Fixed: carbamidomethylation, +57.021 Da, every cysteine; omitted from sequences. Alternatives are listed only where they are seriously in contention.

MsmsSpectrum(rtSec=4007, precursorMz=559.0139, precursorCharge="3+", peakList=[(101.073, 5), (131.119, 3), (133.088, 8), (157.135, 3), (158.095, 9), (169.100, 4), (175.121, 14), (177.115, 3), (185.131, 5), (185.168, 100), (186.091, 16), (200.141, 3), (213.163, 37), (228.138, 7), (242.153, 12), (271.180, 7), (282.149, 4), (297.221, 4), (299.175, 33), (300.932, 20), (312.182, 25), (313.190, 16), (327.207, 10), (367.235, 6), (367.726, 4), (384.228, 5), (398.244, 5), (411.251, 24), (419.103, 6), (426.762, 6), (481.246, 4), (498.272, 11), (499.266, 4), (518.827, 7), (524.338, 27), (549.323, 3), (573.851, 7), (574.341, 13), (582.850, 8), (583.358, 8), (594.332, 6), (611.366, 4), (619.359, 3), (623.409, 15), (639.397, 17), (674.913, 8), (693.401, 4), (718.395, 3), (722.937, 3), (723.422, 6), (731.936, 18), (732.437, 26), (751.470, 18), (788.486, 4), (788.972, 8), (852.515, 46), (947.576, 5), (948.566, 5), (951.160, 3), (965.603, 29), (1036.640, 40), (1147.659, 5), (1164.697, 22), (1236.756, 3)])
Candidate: VLNALQALTQVLVHR (confidence 0.99)
Mods: none | Elemental formula: C75H131N23O20 | Monoisotopic mass: 1673.9941 Da | Share of listed intensity explained: 83% | Bond coverage: 14 of 14 | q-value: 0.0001 | Protein match: RNA-binding protein KhpB (khpB, A0AAW8REP2) | Protein positions: 142-156 | Protein's organism: Carnobacterium divergens | Neutral mass: 1674.020 Da
Peak labels: 101.07 imm. Q | 157.14 internal AL-28 | 158.10 y1-17 | 175.12 y1 | 185.13 internal AL | 185.17 a2 | 186.09 internal NA | 200.14 internal LN-28 | 213.16 b2 | 228.14 internal LN | 242.15 internal LQ | 299.18 internal LNA | 312.18 y2 | 313.19 internal ALQ | 327.21 b3 | 367.73 y6-17(2+) | 384.23 internal ALQA | 398.24 b4 | 411.25 y3 | 426.76 y7(2+) | 518.83 y9(2+) | 524.34 y4 | 573.85 y10-18(2+) | 574.34 y10-17(2+) | 582.85 y10(2+) | 623.41 y5 | 639.40 y11(2+) | 674.91 y12(2+) | 693.40 b7-17 | 722.94 y13-18(2+) | 723.42 y13-17(2+) | 731.94 y13(2+) | 732.44 y13(2+) M+1 | 751.47 y6 | 788.49 y14(2+) | 852.52 y7 | 948.57 y8-17 | 965.60 y8 | 1036.64 y9 | 1164.70 y10

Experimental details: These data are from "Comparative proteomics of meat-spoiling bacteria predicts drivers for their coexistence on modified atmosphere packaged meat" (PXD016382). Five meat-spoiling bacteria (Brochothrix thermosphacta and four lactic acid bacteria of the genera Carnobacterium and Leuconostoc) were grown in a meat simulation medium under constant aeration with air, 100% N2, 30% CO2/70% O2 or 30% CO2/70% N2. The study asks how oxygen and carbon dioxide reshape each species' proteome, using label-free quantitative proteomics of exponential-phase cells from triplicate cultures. The sample: material: bacterial cells; medium: meat simulation medium; time: exponential growth phase. Proteins were digested with trypsin. Instrument: Q Exactive HF-X, HCD.